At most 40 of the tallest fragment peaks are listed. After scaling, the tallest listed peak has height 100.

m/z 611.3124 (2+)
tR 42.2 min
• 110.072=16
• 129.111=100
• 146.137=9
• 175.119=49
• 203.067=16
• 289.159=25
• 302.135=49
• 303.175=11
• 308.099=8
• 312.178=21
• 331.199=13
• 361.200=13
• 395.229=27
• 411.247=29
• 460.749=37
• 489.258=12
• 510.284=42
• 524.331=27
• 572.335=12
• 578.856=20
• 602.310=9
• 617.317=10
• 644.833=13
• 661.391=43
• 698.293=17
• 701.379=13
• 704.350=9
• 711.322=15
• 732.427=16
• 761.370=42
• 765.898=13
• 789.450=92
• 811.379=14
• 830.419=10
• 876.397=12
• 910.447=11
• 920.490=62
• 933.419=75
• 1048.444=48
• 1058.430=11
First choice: SDVMGAHIVHR (near certain)
PTMs: none; Molecular formula: C51H84N18O15S; Calculated monoisotopic mass: 1220.6084 Da; Matched intensity: 55%; Bond coverage: 9 of 10; Taxon: Rhizobium etli; Order taken from the database: S1-D2
What each peak is: 110.07 = Imm-H | 175.12 = y1 | 203.07 = b2 | 302.14 = b3 | 312.18 = y2 | 331.20 = y5++ | 395.23 = y7++ | 411.25 = y3 | 460.75 = y8++ | 510.28 = y9++ | 524.33 = y4 | 602.31 = precursor-H2O++ | 661.39 = y5 | 698.29 = b7 | 732.43 = y6 | 789.45 = y7 | 811.38 = b8 | 910.45 = b9 | 920.49 = y8

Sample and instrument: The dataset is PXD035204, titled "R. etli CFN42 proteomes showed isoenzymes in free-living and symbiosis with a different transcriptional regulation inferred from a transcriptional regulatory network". Origin (species): Rhizobium etli CFN 42. Sample conditions: strain: CFN42; material: free-living cells; setting: free-living culture; time: 6 h growth; medium: minimal medium with ammonium chloride and succinate. The proteins had been digested by trypsin. The instrument in this experiment was LTQ; ions were fragmented by HCD.